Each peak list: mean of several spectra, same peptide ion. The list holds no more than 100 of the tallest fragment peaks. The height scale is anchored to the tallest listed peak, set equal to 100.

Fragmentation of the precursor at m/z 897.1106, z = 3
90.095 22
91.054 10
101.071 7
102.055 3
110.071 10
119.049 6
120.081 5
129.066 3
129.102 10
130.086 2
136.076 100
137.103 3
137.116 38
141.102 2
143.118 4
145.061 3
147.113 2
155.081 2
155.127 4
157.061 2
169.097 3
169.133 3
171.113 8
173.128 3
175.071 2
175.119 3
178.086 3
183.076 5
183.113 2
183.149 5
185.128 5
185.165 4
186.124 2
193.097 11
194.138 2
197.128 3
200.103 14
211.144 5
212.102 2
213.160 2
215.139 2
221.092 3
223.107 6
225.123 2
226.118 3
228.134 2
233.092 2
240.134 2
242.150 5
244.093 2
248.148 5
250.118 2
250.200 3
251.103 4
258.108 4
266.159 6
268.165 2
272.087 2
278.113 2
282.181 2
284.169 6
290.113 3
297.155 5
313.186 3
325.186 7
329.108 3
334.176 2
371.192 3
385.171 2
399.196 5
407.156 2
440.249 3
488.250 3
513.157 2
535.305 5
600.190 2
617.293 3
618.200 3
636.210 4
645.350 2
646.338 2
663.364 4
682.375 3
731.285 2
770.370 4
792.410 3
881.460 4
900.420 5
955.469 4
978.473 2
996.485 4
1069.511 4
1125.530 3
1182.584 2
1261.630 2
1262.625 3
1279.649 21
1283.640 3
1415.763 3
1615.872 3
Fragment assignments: Imm-Q = 101.071; Imm-E = 102.055; Imm-Y = 136.076; y1-H2O = 137.116; a2 = 143.118; y1 = 155.127; b2 = 171.113; y3 2+ = 200.103; y2-H2O = 266.159; y2 = 284.169; int(PLN) = 325.186; b3 = 334.176; y3 = 399.196; int(NYE) = 407.156; int(PLNY) = 488.250; y4 = 535.305; int(PLNYE) = 617.293; y5-H2O = 645.350; y5-NH3 = 646.338; y5 = 663.364; y6 = 792.410; y7 = 955.469; y8 = 1069.511; y10-H2O = 1261.630; y10-NH3 = 1262.625; y10 = 1279.649
Peptide: IGYSGDSSSDISLKPLNYEQK[Label:13C(6)15N(2)]DEK[Label:13C(6)15N(2)] (confident, 99%)
Formula: C103[13C]12H181N25[15N]4O44
Protein match: Protein YdgA (ydgA, P77804)
Taxon: Escherichia coli
Residues whose order the peaks leave open: I1-G2, S4-K14, P15-L16

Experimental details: Taxon: Escherichia coli. Fragment ions were generated by HCD.